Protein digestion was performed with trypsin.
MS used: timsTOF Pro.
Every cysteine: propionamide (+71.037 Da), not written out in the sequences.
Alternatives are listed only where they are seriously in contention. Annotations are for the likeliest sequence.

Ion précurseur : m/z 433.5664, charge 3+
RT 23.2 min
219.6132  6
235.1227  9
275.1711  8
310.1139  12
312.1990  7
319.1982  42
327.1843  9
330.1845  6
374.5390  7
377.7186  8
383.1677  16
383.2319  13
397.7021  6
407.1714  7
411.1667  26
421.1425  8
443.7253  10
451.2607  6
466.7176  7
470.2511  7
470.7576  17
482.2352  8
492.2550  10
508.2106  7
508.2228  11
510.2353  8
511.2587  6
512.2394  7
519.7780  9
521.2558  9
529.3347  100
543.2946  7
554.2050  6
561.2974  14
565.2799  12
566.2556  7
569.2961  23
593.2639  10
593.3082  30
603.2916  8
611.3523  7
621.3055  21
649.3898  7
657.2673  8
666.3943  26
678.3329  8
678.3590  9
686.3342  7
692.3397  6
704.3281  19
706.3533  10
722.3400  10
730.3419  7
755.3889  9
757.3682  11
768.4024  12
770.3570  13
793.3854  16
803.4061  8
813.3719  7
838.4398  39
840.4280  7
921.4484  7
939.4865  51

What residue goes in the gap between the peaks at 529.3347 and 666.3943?
The gap is 137.0596, which matches histidine (H), residue mass 137.0589.

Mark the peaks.
319.1982 (y3); 529.3347 (y5); 666.3943 (y6); 838.4398 (y8); 939.4865 (y9); 470.2511 (y9²⁺); 519.7780 (y10²⁺); 593.3082 (y11²⁺); 770.3570 (b7); 569.2961 (b6-CH4SO); 706.3533 (b7-CH4SO); 803.4061 (b8-CH4SO); 310.1139 (internal GDH); 383.2319 (internal PITA)

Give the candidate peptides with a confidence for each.
* IM(+15.99)VTGDHPITAK (99%)

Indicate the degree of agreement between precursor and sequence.
m/z (calc) = 433.5640; error = +5.6 ppm.

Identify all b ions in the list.
b7.